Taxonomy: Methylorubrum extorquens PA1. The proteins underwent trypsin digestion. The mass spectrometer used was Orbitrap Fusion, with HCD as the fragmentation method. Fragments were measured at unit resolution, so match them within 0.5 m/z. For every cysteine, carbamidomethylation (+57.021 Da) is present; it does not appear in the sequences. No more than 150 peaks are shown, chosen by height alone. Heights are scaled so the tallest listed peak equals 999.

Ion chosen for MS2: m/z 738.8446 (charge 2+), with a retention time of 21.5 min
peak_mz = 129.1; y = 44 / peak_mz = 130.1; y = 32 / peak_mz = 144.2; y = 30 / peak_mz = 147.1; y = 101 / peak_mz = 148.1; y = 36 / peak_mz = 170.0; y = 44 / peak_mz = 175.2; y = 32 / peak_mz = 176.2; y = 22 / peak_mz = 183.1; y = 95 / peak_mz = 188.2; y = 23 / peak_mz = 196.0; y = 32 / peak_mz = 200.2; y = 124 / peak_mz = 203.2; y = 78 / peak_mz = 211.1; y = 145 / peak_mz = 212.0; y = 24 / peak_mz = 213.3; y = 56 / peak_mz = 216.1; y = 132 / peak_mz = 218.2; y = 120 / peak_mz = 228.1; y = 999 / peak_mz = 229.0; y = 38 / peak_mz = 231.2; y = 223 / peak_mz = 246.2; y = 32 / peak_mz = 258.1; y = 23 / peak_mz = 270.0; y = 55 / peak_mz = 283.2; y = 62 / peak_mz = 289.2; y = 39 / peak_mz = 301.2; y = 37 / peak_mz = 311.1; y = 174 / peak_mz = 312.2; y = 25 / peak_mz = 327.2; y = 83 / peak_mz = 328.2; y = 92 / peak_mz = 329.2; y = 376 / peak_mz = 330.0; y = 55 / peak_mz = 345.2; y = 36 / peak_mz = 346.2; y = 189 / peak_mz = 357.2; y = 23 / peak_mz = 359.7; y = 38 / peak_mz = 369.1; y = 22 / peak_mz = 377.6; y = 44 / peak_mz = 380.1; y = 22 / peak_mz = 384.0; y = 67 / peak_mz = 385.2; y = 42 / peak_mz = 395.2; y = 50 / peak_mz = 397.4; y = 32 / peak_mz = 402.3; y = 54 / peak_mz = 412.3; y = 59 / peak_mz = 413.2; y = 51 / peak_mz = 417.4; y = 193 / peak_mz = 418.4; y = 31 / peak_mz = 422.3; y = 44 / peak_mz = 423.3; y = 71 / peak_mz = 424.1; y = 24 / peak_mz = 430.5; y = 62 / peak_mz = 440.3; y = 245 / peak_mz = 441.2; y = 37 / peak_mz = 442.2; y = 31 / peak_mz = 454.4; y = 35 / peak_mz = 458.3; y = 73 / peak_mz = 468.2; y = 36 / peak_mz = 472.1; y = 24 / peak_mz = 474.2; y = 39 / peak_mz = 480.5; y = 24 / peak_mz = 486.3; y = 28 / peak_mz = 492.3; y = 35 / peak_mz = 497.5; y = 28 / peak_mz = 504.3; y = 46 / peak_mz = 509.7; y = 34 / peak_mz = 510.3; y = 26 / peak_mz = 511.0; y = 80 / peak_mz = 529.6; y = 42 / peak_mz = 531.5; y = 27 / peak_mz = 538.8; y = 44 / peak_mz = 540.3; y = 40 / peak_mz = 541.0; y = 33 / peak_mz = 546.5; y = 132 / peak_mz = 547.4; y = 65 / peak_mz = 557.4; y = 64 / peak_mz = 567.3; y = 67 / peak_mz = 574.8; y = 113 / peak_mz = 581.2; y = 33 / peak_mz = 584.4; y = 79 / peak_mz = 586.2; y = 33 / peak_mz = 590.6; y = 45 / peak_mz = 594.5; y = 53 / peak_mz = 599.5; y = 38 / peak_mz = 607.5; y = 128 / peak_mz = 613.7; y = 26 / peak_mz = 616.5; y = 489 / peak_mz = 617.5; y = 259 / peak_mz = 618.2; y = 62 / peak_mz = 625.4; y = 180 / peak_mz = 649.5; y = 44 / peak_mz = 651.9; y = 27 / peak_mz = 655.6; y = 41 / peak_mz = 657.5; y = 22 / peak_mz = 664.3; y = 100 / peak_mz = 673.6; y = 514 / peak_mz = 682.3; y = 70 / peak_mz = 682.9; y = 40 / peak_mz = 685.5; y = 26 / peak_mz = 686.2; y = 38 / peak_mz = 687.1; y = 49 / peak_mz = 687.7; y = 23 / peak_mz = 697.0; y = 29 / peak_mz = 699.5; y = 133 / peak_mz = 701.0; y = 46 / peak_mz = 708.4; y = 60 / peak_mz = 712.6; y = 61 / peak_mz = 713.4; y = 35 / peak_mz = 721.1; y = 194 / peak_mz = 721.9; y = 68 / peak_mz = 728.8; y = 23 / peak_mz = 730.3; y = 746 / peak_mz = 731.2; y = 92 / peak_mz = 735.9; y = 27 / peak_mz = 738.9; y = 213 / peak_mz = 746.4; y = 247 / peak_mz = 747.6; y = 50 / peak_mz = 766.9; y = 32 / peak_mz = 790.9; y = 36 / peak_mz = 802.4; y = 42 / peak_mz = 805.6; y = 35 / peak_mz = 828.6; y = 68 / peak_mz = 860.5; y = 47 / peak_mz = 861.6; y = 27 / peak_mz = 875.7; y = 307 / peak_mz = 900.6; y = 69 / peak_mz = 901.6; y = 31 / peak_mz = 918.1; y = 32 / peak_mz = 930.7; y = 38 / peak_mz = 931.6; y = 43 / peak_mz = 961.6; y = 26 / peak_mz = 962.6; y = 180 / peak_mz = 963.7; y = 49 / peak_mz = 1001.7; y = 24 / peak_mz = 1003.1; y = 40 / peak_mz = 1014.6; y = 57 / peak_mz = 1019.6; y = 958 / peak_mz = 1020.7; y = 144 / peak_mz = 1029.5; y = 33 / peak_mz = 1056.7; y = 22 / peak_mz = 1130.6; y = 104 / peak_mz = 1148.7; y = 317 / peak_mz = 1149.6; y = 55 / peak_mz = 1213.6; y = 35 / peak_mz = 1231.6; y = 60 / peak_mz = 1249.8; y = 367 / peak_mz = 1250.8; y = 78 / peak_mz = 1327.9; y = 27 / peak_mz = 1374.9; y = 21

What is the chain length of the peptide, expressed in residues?
15 residues long.

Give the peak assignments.
147.1 → y1 +K
218.2 → y2 +A
289.2 → y3 +A
346.2 → y4 +G
417.4 → y5 +A
546.5 → y6 +E
746.4 → y8 +EA
875.7 → y9 +E
962.6 → y10 +S
1019.6 → y11 +G
1148.7 → y12 +E
574.8 → y12++
1249.8 → y13 +T
625.4 → y13++
228.1 → b2 +IN
329.2 → b3 +T
458.3 → b4 +E
860.5 → b8
931.6 → b9 +A
328.2 → y4-H2O
599.5 → y7-H2O
1130.6 → y12-H2O
616.5 → y13-H2O++
673.6 → y14-H2O++
211.1 → b2-NH3
311.1 → b3-H2O
440.3 → b4-H2O
584.4 → b6-H2O
430.5 → a4
200.2 → a2 or y2-H2O
730.3 → parent-H2O++
418.4 → y5 iso1
441.2 → b4-H2O iso1
747.6 → y8 iso1
861.6 → b8 iso1
963.7 → y10 iso1
1020.7 → y11 iso1
1149.6 → y12 iso1
1250.8 → y13 iso1

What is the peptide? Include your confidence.
INTEGSEEAEAGAAK
Certainty: firm
Other contenders: nothing close